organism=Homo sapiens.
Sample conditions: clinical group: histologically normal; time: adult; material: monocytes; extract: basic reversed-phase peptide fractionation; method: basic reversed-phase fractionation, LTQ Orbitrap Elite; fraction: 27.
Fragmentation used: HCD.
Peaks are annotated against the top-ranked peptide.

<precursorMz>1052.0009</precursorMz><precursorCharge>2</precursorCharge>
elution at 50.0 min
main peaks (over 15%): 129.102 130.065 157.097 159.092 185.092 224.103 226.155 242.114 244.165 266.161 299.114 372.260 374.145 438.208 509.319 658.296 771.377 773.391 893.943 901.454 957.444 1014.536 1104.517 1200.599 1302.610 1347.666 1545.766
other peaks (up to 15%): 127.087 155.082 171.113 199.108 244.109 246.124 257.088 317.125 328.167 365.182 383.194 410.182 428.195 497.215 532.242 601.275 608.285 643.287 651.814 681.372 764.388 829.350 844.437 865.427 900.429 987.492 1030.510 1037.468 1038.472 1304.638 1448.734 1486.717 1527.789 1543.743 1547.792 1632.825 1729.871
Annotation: y2 +PK (244.165), y3 +K (372.260), y4 +H (509.319), y6 +GD (681.372), y7 +Y (844.437), y8 +G (901.454), y9 +L (1014.536), y11 +GE (1200.599), y12 +F (1347.666), y13 +T (1448.734), y14 +P (1545.766), y14 2+ (773.391), y16 +PS (1729.871), y16 2+ (865.427), y17 2+ +G (893.943), b2 +[Carbamyl]-SW (317.125), b3 +G (374.145), y1-H2O (129.102), y2-H2O (226.155), y14-H2O 2+ (764.388), b2-H2O (299.114), int(GP-CO) (127.087), int(GP) (155.082), int(PS-CO) (157.097), int(LG) (171.113), int(PS) (185.092), int(PT) (199.108), int(GPS-H2O) (224.103), int(GPS) (242.114), int(WG) (244.109), int(HK) (266.161), int(PSPT) (383.194), int(WGPS) (428.195), int(GDHK) (438.208), int(PTFGE) (532.242), imm(W) (159.092)
Proposed peptide: [Carbamyl]-SWGPSPTFGELGYGDHKPK
Chance of being right: 0.99
PTMs: carbamylation on the N-terminus; Chemical formula: C96H135N25O29; Calculated mass: 2101.9858 Da; Cleavages seen: 13 of 18; Protein match: Protein RCC2 (RCC2, Q9P258)